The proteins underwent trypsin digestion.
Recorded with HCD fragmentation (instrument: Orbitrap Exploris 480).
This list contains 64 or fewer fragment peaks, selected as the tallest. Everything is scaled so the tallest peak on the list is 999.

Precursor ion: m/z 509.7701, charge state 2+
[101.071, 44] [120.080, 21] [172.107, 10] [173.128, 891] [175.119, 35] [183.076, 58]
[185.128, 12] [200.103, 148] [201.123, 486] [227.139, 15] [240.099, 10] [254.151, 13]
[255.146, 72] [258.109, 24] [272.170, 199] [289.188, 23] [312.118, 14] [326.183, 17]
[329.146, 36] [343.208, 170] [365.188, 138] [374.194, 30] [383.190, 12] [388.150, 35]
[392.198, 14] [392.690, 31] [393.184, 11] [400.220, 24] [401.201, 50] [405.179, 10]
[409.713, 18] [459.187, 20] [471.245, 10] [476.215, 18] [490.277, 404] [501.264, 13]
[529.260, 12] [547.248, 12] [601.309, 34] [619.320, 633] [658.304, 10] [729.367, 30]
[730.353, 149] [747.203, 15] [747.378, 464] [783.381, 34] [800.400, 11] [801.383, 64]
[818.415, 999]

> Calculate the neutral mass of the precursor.
With 1.00728 as the proton mass, (m/z − 1.00728) × 2 = 1017.526 Da.

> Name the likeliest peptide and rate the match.
SLAQEFAPR
Assignment confidence: almost certain, 99%

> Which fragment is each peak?
101.071: imm Q, 120.080: imm F, 172.107: AQ-CO internal, 173.128: a2+, 175.119: y1+, 185.128: LA internal, 200.103: AQ internal, 201.123: b2+, 240.099: QE-H2O internal, 254.151: b3-H2O+, 255.146: y2-NH3+, 258.109: QE internal, 272.170: y2+, 326.183: y3-NH3+, 329.146: AQE internal, 343.208: y3+, 365.188: y6-H2O++, 374.194: y6++, 383.190: b4-NH3+, 400.220: b4+, 401.201: y7-NH3++, 405.179: QEF internal, 409.713: y7++, 476.215: AQEF internal, 490.277: y4+, 501.264: parent-NH3++, 529.260: b5+, 601.309: y5-H2O+, 619.320: y5+, 729.367: b7-H2O+, 730.353: b7-NH3+, 747.378: b7+, 800.400: y7-H2O+, 801.383: y7-NH3+, 818.415: y7+

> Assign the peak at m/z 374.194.
m/z 374.194 is labelled y6++, which refers to the last 6 residues (QEFAPR), charge 2+.

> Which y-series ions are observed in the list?
y1, y2, y3, y4, y5, y6 and y7.

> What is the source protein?
3-oxoacyl-[acyl-carrier-protein] reductase (Amuc_0994, B2UQT7), residues 169 to 177.

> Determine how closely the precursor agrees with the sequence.
The error is +1.3 ppm, given a calculated m/z of 509.7694.